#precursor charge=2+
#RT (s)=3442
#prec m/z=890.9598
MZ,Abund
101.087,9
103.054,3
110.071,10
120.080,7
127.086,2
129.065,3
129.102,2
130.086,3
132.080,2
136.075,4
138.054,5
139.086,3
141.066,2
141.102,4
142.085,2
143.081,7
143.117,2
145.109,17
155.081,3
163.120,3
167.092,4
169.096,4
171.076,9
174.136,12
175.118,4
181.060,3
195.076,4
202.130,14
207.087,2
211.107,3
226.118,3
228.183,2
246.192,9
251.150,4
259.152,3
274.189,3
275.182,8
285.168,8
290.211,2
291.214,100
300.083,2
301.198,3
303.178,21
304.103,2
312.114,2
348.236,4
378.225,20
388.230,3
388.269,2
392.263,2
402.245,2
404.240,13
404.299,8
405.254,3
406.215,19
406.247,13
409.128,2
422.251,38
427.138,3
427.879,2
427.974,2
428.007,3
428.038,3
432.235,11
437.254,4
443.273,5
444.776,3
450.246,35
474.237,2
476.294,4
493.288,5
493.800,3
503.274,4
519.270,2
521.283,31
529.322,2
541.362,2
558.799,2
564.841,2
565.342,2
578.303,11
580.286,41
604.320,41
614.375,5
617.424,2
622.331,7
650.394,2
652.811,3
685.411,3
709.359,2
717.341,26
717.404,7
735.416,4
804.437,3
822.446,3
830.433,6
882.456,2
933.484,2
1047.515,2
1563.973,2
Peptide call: [iTRAQ4plex]-GTFATLSELHC[Propionamide]DK[iTRAQ4plex]
Conf.: medium
Annotation:
- 110.071: H immonium
- 120.080: F immonium
- 145.109: tag ion
- 174.136: a1
- 202.130: b1
- 251.150: int(LH)
- 274.189: y1-NH3
- 275.182: a2
- 285.168: b2-H2O
- 291.214: y1
- 303.178: b2
- 312.114: int(HC[Propionamide])
- 388.230: y2-H2O
- 422.251: a3
- 427.138: int(HC[Propionamide]D)
- 432.235: b3-H2O
- 450.246: b3
- 493.288: a4
- 503.274: b4-H2O
- 521.283: b4
- 580.286: y3
- 604.320: b5-H2O
- 622.331: b5
- 717.341: y4
- 717.404: b6-H2O
- 735.416: b6
- 804.437: b7-H2O
- 822.446: b7
- 830.433: y5
- 933.484: b8-H2O

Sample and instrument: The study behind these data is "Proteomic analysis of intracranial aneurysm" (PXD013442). Sample source (organism): Homo sapiens. Recorded for this sample: material: brain vessel tissue; groups in itraq mix: control and three intracranial aneurysm subgroups (pooled). Protease for the digest: trypsin. Run on LTQ Orbitrap, fragmented with HCD.